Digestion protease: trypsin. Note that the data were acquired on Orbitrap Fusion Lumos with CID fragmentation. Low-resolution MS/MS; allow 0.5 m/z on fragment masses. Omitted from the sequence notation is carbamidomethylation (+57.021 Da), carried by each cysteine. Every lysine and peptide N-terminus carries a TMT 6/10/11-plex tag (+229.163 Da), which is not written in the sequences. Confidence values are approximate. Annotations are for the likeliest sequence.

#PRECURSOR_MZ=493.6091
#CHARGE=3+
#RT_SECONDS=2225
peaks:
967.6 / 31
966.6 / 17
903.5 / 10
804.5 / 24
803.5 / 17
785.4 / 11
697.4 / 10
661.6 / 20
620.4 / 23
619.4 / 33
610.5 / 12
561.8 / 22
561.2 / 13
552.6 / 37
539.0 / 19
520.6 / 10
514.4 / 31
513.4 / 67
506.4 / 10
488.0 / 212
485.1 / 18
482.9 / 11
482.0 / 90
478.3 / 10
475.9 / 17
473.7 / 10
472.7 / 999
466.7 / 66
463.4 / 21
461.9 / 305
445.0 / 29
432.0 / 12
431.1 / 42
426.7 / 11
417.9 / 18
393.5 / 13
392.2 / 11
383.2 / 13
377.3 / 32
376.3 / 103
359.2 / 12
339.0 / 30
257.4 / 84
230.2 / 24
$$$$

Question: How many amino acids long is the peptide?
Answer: It has 8 residues.

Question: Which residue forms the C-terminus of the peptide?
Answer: Lysine (K)

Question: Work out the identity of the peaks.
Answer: 376.3 = y1 +K | 513.4 = y2 +H | 257.4 = y2^2 | 339.0 = y3^2 +Y | 431.1 = y5^2 +PS | 619.4 = b3 +EM(+15.99)L | 377.3 = y1 13C | 514.4 = y2 13C

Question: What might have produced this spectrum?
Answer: EM(+15.99)LPSYHK, near certain

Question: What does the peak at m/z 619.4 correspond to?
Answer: The signal at m/z 619.4 corresponds to b3, namely the first 3 residues (EML), charge 1+.

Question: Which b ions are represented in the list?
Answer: b3.

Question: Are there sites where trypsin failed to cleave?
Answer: No missed sites.